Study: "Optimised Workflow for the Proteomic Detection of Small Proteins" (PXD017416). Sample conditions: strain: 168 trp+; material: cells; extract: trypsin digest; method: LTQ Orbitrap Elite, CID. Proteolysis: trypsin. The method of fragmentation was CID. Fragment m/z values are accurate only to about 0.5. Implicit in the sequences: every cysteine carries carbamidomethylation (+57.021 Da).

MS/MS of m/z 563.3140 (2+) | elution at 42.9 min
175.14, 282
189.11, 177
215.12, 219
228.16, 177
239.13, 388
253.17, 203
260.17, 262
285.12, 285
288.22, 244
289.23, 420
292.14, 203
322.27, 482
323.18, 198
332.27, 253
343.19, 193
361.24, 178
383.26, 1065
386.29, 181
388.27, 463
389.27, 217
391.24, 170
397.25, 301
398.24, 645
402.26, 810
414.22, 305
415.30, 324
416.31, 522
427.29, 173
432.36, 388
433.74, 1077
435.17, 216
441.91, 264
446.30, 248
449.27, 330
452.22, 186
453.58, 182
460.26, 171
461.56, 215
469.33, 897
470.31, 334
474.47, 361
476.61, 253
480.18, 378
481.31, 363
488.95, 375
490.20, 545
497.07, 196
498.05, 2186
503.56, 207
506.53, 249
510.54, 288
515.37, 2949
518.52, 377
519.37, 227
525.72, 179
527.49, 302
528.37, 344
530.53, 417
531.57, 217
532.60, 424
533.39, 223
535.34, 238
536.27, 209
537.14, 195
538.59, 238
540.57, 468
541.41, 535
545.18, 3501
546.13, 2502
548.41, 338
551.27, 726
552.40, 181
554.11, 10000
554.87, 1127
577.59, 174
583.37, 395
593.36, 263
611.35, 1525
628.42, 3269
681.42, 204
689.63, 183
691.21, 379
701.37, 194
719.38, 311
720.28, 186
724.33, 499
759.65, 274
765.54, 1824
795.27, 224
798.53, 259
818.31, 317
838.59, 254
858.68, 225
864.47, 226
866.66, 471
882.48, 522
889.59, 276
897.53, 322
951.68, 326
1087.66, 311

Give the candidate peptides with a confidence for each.
MGATHIINIR
Chance of being right: 99%

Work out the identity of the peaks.
175.14	y1
189.11	b2
260.17	b3
288.22	y2
343.19	b4-H2O
383.26	y6^2+
402.26	y3
433.74	y7^2+
469.33	y8^2+
480.18	b5-H2O
498.05	y9^2+
515.37	y4
554.11	precursor-H2O^2+
593.36	b6-H2O
611.35	b6
628.42	y5
724.33	b7
765.54	y6
838.59	b8

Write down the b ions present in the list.
b2, b3, b6, b7 and b8.

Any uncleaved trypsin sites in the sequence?
No missed cleavages.

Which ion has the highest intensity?
m/z 554.11 is due to precursor-H2O^2+, that is, the whole peptide after loss of water.

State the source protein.
Sorbitol dehydrogenase (gutB, Q06004), residues 216 to 225.